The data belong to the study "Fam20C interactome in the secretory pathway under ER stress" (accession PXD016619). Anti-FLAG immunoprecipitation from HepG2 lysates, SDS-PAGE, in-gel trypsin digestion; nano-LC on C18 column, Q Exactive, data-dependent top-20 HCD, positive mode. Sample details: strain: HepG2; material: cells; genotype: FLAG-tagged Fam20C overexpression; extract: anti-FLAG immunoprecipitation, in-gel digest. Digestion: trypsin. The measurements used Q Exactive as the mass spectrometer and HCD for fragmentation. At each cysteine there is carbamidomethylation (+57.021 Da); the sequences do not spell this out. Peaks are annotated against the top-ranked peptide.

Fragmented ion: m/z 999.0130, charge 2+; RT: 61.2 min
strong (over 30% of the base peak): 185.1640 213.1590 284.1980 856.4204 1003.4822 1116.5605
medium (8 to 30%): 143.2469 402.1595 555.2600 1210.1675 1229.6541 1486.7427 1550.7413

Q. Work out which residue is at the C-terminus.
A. The residue is arginine (R).

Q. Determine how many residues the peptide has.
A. It contains 17 residues.

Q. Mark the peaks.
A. 555.2600 -> y_4, 856.4204 -> y_7, 1003.4822 -> y_8, 1116.5605 -> y_9, 1229.6541 -> y_10, 1550.7413 -> y_13, 213.1590 -> b_2, 284.1980 -> b_3, 185.1640 -> a_2

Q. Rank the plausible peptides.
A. IVAYSSM[Oxidation]ILFTSLNHER (confidence 99%)

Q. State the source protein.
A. Ataxin-10 (ATXN10, Q9UBB4), residues 173 to 189.

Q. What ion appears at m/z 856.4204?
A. m/z 856.4204, ion y_7, the last 7 residues (TSLNHER), charge 1+.

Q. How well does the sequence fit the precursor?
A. From the calculated m/z, 999.0117, an error of +1.3 ppm follows.

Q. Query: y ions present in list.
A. y4, y7, y8, y9, y10 and y13.